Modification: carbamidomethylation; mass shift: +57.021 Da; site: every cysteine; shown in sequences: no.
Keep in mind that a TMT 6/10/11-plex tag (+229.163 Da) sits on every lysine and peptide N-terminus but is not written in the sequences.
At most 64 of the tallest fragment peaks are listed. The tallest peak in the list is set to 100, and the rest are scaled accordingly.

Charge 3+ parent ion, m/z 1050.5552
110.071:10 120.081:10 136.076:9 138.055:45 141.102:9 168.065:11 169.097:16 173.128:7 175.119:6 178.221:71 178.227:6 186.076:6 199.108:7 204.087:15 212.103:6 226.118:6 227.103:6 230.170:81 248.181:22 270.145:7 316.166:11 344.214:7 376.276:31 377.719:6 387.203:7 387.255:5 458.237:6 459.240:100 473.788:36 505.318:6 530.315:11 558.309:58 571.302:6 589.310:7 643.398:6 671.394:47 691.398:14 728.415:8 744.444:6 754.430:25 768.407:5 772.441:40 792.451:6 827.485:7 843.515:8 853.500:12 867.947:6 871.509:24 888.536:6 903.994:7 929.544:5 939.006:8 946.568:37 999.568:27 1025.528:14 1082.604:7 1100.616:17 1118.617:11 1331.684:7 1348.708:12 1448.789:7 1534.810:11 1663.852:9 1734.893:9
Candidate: NDVITVQTPAFAESVTEGDVRWEK
Conf.: 0.99
Modified residues: only the fixed ones
Chemical formula: C134[13C]8H223N33[15N]2O45
Monoisotopic mass: 3148.6446 Da
Error: -0.3 ppm
Backbone bonds with an ion: 17 of 23
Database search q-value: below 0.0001
Taxon: Mus musculus
Precursor neutral mass: 3148.644 Da
Order taken from the database: P9-F11, S14-V15, T16-E17, G18-D19, V20-R21
Peak assignments:
m/z 459.240: b2+
m/z 230.170: whole tag
m/z 558.309: b3+
m/z 671.394: b4+
m/z 772.441: b5+
m/z 946.568: y5+
m/z 473.788: y5++
m/z 376.276: y1+
m/z 999.568: b7+
m/z 754.430: b5-H2O+
m/z 871.509: b6+
m/z 1100.616: b8+
m/z 169.097: int PA
m/z 1025.528: y16++
m/z 691.398: y3+
m/z 853.500: b6-H2O+
m/z 1348.708: y9+
m/z 530.315: a3+
m/z 316.166: int PAF
m/z 1534.810: y11+
m/z 1118.617: y7+
m/z 120.081: imm. F
m/z 1663.852: y12+
m/z 1734.893: y13+
m/z 141.102: int PA-CO
m/z 843.515: a6+
m/z 344.214: b1+
m/z 199.108: int TP
m/z 1082.604: b8-H2O+
m/z 270.145: int TPA
m/z 1331.684: y9-NH3+
m/z 387.203: int PAFA
m/z 571.302: int VRWE
m/z 505.318: y2+
m/z 643.398: a4+
m/z 867.947: y13++
m/z 744.444: a5+
m/z 929.544: y5-NH3+

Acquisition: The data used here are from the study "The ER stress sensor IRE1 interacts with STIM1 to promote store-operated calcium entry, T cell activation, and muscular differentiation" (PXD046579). Source organism: Mus musculus. Sample details: strain: mouse embryonic fibroblasts; material: cells; medium: 25 mM glucose medium; extract: Fe-NTA phosphopeptide enrichment; mixed genotypes: IRE1 knockout and IRE1 knockout with IRE1-HA re-expression. Enzyme used for proteolysis: trypsin. MS instrument: Orbitrap Fusion Lumos | fragmentation: HCD.